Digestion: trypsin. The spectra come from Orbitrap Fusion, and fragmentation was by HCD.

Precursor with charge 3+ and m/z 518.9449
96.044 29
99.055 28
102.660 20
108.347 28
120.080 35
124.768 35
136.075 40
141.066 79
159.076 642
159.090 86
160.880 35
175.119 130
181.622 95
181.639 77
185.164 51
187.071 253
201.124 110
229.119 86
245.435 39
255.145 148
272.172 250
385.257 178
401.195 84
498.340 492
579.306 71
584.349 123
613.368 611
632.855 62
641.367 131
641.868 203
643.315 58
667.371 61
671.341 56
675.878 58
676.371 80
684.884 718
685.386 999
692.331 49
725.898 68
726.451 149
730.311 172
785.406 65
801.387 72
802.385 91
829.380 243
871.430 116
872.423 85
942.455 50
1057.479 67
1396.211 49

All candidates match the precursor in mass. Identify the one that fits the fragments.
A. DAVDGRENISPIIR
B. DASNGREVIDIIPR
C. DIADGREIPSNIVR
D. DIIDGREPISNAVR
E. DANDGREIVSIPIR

Choice B, DASNGREVIDIIPR. Match counts for b and y ions: 5 for A, 12 for B, 3 for C, 2 for D and 6 for E.

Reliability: secure
Ion assignments:
* 159.076 = a2+
* 175.119 = y1+
* 187.071 = b2+
* 201.124 = int. EV-CO
* 229.119 = int. EV
* 255.145 = y2-NH3+
* 272.172 = y2+
* 385.257 = y3+
* 498.340 = y4+
* 584.349 = y10++
* 613.368 = y5+
* 632.855 = y11-NH3++
* 641.367 = y11++
* 641.868 = y11++ isotope
* 675.878 = y12-H2O++
* 676.371 = y12-NH3++
* 684.884 = y12++
* 685.386 = y12++ isotope
* 726.451 = y6+
* 730.311 = b7+
* 801.387 = a8+
* 829.380 = b8+